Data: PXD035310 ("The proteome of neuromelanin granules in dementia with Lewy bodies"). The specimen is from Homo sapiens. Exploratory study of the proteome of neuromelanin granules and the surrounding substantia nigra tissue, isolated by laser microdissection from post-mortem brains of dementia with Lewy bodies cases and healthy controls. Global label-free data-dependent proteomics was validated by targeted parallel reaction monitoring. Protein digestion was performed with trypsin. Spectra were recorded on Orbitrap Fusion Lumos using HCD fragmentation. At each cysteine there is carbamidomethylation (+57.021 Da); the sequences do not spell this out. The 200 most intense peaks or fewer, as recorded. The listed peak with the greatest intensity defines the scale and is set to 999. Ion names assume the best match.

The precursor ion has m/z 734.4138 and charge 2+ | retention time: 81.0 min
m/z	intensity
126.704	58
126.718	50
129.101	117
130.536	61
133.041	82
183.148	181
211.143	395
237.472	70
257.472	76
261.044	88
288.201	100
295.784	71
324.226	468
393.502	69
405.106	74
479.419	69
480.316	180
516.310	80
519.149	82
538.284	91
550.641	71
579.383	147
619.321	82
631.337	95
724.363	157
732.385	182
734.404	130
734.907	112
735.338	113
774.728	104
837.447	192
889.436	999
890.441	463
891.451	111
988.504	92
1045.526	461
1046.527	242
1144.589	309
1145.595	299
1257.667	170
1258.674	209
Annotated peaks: 889.436 -> y_8, 988.504 -> y_9, 1045.526 -> y_10, 1144.589 -> y_11, 1257.667 -> y_12, 211.143 -> b_2, 324.226 -> b_3, 480.316 -> b_5, 579.383 -> b_6, 129.101 -> y_1-H2O, 183.148 -> a_2, 890.441 -> y_8+i, 891.451 -> y_8+2i, 1046.527 -> y_10+i, 1145.595 -> y_11+i, 1258.674 -> y_12+i
Possible identities: {"PLLVGVPASENPFK": "very likely"}
Modified residues: none
Calculated monoisotopic mass: 1466.8133 Da
Matched intensity: 67%
Cleavages seen: 5 of 13
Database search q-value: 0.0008
Protein match: Guanine nucleotide-binding protein G(I)/G(S)/G(O) subunit gamma-7 (GNG7, O60262)
Position in protein: 47-60
Taxon: Homo sapiens